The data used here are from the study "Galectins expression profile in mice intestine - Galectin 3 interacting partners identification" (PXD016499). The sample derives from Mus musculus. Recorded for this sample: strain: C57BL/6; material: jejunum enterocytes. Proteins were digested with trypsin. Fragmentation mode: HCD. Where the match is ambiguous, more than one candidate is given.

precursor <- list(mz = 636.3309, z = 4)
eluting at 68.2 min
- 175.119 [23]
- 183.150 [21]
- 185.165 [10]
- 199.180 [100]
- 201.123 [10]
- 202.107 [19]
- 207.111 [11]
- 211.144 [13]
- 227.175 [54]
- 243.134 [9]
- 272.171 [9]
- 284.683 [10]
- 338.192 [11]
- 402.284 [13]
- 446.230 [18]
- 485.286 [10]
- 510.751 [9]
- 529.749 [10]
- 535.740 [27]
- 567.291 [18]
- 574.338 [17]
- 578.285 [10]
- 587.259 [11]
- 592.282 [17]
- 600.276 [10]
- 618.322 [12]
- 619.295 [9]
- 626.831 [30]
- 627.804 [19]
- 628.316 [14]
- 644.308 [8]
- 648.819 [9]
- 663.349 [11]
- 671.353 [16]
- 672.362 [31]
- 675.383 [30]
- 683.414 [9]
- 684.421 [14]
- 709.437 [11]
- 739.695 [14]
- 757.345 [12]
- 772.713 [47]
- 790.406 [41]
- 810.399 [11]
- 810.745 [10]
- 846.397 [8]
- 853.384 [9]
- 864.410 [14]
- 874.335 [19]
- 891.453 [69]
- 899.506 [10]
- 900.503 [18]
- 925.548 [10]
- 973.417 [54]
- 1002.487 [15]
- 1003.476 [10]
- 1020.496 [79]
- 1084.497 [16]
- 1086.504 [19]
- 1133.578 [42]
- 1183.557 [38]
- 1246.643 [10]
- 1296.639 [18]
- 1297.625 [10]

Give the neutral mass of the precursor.
That works out to 2541.294 Da: (m/z − 1.00728) × 4.

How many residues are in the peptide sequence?
Residue count: 23.

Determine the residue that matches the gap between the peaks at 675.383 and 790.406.
The separation is 115.023, consistent with aspartate (D) at residue mass 115.027.

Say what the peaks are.
y(1) = 175.119, int(PL-CO) = 183.150, a(2) = 199.180, int(PL) = 211.144, b(2) = 227.175, int(LE) = 243.134, y(6) 2+ = 338.192, y(3) = 402.284, y(8) 2+ = 446.230, y(9) 2+ = 510.751, y(10) 2+ = 567.291, y(5) = 574.338, b(12) 2+ = 648.819, y(12)-H2O 2+ = 663.349, y(12) 2+ = 672.362, y(6) = 675.383, y(20) 3+ = 739.695, y(21) 3+ = 772.713, y(7) = 790.406, y(22) 3+ = 810.399, y(8) = 891.453, y(9)-H2O = 1002.487, y(9)-NH3 = 1003.476, y(9) = 1020.496, y(10) = 1133.578, y(11) = 1246.643, b(12) = 1296.639

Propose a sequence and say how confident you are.
LLVDDDRGVSEPLLETDTGDKVR (confidence 0.99)

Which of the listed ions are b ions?
b2 and b12.

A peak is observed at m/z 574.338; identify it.
At m/z 574.338 the ion is y(5), which denotes the last 5 residues (GDKVR), charge 1+.